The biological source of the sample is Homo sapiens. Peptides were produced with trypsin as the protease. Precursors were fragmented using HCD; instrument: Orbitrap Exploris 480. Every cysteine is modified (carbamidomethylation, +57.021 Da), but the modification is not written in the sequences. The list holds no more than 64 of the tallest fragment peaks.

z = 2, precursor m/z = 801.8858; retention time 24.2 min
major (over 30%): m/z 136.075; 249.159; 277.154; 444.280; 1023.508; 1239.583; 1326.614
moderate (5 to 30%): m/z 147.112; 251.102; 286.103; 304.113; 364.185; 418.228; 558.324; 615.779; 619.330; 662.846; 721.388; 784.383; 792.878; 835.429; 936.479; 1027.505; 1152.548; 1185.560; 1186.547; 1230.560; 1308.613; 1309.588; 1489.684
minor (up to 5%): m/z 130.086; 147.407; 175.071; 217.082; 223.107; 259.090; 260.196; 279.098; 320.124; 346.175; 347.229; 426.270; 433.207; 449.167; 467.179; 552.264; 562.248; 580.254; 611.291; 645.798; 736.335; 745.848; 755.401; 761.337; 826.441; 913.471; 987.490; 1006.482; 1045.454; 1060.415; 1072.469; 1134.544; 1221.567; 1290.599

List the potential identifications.
YDSPINSASHIPSSK 0.99

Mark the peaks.
147.112 y1; 418.228 y4; 755.401 y7; 826.441 y8; 913.471 y9; 1027.505 y10; 619.330 y12^2; 662.846 y13^2; 279.098 b2; 1072.469 b10; 1185.560 b11; 130.086 y1-NH3; 251.102 a2; 792.878 precursor-H2O^2; 136.075 Y immonium

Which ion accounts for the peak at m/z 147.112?
That's y1 at m/z 147.112, in other words the last residue (K), charge 1+.

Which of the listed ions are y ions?
y1, y4, y7, y8, y9, y10, y12 and y13.

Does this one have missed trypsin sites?
No, none.

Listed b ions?
b2, b10 and b11.